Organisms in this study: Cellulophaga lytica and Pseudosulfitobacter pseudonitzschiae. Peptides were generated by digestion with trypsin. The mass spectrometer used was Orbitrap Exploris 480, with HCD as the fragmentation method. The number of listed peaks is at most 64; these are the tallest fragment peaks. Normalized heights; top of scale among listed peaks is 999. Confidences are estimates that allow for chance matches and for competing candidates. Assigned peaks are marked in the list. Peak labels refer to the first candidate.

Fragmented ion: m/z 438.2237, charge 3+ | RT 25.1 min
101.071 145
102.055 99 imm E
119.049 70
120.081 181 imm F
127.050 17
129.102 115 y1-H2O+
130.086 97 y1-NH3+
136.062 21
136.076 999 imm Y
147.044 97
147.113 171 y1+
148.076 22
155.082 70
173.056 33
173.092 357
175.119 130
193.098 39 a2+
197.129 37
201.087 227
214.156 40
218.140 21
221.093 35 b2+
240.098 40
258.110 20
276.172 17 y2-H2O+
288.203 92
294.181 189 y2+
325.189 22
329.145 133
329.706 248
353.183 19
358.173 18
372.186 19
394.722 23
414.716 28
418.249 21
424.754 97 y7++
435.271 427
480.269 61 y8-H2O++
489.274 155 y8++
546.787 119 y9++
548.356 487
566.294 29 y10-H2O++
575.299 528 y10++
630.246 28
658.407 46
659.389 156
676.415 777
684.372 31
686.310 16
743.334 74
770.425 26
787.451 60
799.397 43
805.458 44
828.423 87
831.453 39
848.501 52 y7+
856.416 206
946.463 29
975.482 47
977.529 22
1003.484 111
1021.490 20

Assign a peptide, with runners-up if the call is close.
YGDEGDRLIFK - 0.99
Looks chimeric with: AEQIFLR [z=2] - 175.119 y1+ | 201.087 b2+ | 288.203 y2+ | 329.145 b3+ | 435.271 y3+ | 548.356 y4+ | 676.415 y5+ | 805.458 y6+